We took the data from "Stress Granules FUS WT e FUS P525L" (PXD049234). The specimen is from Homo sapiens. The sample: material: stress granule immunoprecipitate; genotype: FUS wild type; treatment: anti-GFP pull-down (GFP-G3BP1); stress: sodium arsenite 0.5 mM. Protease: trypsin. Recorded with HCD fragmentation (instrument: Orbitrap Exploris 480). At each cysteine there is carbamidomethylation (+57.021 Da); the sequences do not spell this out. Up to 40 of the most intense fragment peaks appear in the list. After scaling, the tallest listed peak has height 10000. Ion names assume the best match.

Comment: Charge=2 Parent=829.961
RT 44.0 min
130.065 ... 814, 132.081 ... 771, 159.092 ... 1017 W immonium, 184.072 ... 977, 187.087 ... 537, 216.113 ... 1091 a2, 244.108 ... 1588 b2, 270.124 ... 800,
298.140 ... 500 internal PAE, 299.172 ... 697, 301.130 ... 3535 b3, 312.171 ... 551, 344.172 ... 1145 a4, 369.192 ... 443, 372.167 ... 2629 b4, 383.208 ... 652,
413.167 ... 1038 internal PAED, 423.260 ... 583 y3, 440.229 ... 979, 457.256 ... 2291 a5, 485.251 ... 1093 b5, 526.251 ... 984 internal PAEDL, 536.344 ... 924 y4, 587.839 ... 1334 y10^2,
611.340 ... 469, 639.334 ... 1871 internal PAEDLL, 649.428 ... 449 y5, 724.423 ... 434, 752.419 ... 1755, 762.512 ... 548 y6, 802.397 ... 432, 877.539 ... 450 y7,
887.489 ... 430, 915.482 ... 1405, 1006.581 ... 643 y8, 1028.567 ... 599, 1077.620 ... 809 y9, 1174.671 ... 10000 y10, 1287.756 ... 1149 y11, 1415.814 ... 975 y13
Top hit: GWGALPAEDLLLYLK
Confidence: 0.99
Runners-up: none in contention
Modified residues: none
Explained intensity: 74%
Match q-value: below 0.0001
Protein match: Centrobin (CNTROB, Q8N137)
Position in protein: 818-832
Observed mass: 1657.907 Da
Order taken from the database: G1-W2, Y13-K15